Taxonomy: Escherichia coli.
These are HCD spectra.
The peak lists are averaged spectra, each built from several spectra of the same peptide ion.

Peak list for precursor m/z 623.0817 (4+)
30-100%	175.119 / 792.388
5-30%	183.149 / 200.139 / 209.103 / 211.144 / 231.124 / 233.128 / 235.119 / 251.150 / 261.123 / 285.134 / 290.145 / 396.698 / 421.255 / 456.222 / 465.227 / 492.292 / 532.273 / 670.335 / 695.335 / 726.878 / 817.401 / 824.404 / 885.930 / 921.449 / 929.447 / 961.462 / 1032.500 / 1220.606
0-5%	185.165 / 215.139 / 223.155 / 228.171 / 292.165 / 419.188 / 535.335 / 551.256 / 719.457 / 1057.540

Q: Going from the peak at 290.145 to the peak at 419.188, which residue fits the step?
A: A residue mass of 129.043, that of glutamate (E), matches the observed gap of 129.043.

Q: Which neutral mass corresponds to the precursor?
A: 2488.298 Da, which is the difference m/z − 1.00728 multiplied by 4.

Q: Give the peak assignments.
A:
- y1, 175.119
- int(AH), 209.103
- b2-NH3, 211.144
- int(HL-CO), 223.155
- b2, 228.171
- int(PY-CO), 233.128
- int(HP), 235.119
- int(HL), 251.150
- int(PY), 261.123
- y2, 290.145
- int(YK), 292.165
- y6²⁺, 396.698
- y3, 419.188
- int(IGHL), 421.255
- y7-H2O²⁺, 456.222
- y7²⁺, 465.227
- y4, 532.273
- b5, 535.335
- y5, 695.335
- b7, 719.457
- y6, 792.388
- y13²⁺, 817.401
- y14²⁺, 885.930
- y15²⁺, 921.449
- y7, 929.447
- y8, 1057.540
- y9, 1220.606

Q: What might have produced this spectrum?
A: KVIGHLAHGNLEYKHPYLEDR
Match probability: 0.99
Next best: none found

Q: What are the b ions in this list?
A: b2, b5 and b7.

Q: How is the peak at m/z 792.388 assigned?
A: m/z 792.388 = y6; the last 6 residues (PYLEDR), charge 1+.